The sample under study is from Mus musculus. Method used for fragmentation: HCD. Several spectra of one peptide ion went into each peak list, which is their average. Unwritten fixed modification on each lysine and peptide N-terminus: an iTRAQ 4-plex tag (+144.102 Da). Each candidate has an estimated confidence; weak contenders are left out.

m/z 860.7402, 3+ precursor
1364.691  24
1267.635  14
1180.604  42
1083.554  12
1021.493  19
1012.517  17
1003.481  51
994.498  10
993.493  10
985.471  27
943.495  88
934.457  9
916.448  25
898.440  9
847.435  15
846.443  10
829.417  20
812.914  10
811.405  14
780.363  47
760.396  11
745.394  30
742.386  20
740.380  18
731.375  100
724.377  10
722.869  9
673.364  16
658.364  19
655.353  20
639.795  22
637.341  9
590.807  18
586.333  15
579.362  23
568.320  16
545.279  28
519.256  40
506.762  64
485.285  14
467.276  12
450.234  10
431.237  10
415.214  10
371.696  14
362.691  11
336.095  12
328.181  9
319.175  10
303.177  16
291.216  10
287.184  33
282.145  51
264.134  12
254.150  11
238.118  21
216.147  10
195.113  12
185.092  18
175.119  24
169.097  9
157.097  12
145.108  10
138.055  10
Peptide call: AAPTTSSSSSPPSPAS[+79.9663]PTSLNQGAR
Reliability: very high
Chemical formula: C100[13C]3H171N31[15N]O43P
Backbone bonds with an ion: 18 of 24
Protein: Sickle tail protein (Skt, A2AQ25)
Residues: 1890-1914
Organism: Mus musculus
Peak annotations:
175.12	y1
303.18	y3
431.24	y4
545.28	y5
658.36	y6
745.39	y7
846.44	y8
943.50	y9
639.80	y12^2
780.36	y15^2
216.15	b1
287.18	b2
485.29	b4
586.33	b5
673.36	b6
760.40	b7
847.44	b8
934.46	b9
1021.49	b10
415.21	y8-NH3^2
1012.52	y10-H3PO4
506.76	y10-H3PO4^2
1083.55	y11-H3PO4
1180.60	y12-H3PO4
590.81	y12-H3PO4^2
1267.64	y13-H3PO4
1364.69	y14-H3PO4
731.38	y15-H3PO4^2
467.28	b4-H2O
568.32	b5-H2O
655.35	b6-H2O
742.39	b7-H2O
829.42	b8-H2O
916.45	b9-H2O
1003.48	b10-H2O
993.49	a10
157.10	internal-SP-CO
169.10	internal-AP
185.09	internal-SP
195.11	internal-PP
264.13	internal-SPP-H2O
282.15	internal-SPP
336.10	internal-PAS[+79.9663]
450.23	internal-PPSPA
145.11	cleaved tag
994.50	a10 M+1